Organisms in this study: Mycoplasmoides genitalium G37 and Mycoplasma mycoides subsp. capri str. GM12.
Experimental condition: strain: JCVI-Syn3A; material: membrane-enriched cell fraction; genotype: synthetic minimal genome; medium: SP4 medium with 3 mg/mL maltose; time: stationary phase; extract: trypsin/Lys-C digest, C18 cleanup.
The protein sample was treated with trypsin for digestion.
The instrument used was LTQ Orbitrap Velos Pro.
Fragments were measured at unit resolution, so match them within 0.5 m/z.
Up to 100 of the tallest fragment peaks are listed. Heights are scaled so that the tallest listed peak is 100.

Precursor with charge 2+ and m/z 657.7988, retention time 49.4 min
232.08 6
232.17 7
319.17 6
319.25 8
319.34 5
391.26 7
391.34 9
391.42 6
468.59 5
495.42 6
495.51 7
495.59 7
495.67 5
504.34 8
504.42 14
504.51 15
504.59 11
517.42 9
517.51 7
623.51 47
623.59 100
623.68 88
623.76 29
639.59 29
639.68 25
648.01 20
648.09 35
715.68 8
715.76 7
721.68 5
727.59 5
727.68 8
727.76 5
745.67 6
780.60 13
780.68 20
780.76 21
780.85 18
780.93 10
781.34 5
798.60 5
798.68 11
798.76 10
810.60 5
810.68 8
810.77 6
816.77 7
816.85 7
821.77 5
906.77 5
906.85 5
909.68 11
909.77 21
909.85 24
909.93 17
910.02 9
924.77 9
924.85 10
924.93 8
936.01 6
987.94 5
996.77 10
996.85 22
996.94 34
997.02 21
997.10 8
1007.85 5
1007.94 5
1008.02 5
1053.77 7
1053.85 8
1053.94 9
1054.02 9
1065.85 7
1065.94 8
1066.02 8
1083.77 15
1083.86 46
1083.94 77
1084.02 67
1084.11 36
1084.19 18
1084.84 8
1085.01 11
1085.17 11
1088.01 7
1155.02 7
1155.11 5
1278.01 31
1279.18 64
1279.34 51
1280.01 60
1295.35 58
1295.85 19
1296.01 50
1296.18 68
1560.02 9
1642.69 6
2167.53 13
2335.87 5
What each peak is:
| m/z | ion |
|---|---|
| 391.42 | y3 +EDK |
| 504.51 | y4 +L |
| 780.76 | y6 +LY |
| 909.85 | y7 +E |
| 996.94 | y8 +S |
| 1083.94 | y9 +S |
| 319.34 | b3 +C[+57.0215]AS |
| 924.85 | b8 |
| 1053.94 | b9 +E |
| 1065.94 | y9-H2O |
| 517.42 | b5-H2O |
| 906.77 | b8-H2O |
Candidates:
* C[+57.0215]ASSELYLEDK: 0.85
Modified residues: carbamidomethylation on C1 | Elemental formula: C55H87N13O22S | Monoisotopic mass: 1313.5809 Da | Error: +1.6 ppm | Share of listed intensity explained: 13% | Protein match: Enolase (eno, Q6MTZ2) | Neutral mass: 1313.583 Da | Termini: one end was not made by the enzyme